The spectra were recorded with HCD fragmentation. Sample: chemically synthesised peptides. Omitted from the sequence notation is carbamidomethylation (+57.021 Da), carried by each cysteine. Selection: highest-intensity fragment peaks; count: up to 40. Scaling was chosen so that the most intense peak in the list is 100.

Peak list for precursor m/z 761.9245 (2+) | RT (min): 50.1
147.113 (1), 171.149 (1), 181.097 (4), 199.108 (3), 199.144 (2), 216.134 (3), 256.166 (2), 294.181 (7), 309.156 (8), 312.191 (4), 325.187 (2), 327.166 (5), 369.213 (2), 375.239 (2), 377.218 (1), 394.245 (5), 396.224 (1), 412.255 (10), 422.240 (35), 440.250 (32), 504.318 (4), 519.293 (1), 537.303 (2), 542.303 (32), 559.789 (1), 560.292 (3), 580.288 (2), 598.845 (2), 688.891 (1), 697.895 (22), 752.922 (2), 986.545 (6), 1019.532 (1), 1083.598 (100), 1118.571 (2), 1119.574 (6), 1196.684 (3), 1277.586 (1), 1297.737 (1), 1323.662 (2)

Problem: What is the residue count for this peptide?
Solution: 14 residues long.

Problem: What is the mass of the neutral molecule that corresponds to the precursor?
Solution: Evaluating 2 × (m/z − 1.00728) gives 1521.834 Da.

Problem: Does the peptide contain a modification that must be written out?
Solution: Nope.

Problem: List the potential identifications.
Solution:
- GAPTLPPAWQPFLK 98%

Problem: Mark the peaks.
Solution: 147.113 y1; 504.318 y4; 986.545 y8; 1083.598 y9; 542.303 y9²⁺; 1196.684 y10; 598.845 y10²⁺; 1297.737 y11; 697.895 y12²⁺; 327.166 b4; 440.250 b5; 537.303 b6; 1019.532 b10; 688.891 y12-H2O²⁺; 309.156 b4-H2O; 422.240 b5-H2O; 519.293 b6-H2O; 412.255 a5; 752.922 precursor-H2O²⁺; 181.097 internal PT-H2O; 199.108 internal PT; 294.181 internal PTL-H2O; 312.191 internal PTL; 580.288 internal PPAWQ